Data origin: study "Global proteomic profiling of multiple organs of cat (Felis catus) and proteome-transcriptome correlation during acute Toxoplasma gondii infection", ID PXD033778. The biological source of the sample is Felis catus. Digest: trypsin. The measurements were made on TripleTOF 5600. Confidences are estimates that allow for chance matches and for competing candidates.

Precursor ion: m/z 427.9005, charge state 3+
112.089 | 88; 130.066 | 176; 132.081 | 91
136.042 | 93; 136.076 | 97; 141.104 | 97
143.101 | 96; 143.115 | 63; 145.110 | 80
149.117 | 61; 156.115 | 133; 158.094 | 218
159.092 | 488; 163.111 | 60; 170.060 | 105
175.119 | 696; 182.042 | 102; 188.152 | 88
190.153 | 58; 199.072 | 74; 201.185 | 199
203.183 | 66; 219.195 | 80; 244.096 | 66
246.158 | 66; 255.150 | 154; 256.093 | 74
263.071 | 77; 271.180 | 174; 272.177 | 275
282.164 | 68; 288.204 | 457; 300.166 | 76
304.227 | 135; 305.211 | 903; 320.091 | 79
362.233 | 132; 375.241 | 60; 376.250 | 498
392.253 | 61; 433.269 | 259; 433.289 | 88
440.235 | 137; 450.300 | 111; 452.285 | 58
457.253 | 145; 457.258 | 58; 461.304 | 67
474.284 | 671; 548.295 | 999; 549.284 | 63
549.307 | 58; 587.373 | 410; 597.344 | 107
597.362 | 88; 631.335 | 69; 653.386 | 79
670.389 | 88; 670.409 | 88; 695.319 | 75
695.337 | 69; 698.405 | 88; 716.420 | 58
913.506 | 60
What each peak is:
112.089  imm(R-NH3)
158.094  y1-NH3+
159.092  imm(W)
175.119  y1+
263.071  internal DM(ox)
271.180  y2-NH3+
288.204  y2+
305.211  whole tag
320.091  internal GDM(ox)
376.250  b1+
433.269  b2+
457.258  y3-NH3+
474.284  y3+
548.295  b3+
587.373  y4+
631.335  b4-CH4SO+
670.409  y5-CH4SO+
695.337  b4+
Assignment: (itraq8)-AGDM(ox)LWLR (prob. 99%)
Modified residues: an iTRAQ 8-plex tag on the N-terminus and oxidation on M4
Error: -4.5 ppm
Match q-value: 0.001
From protein: PH domain-containing protein (FERMT3, A0ABI8AMF2)
Residues: 243-250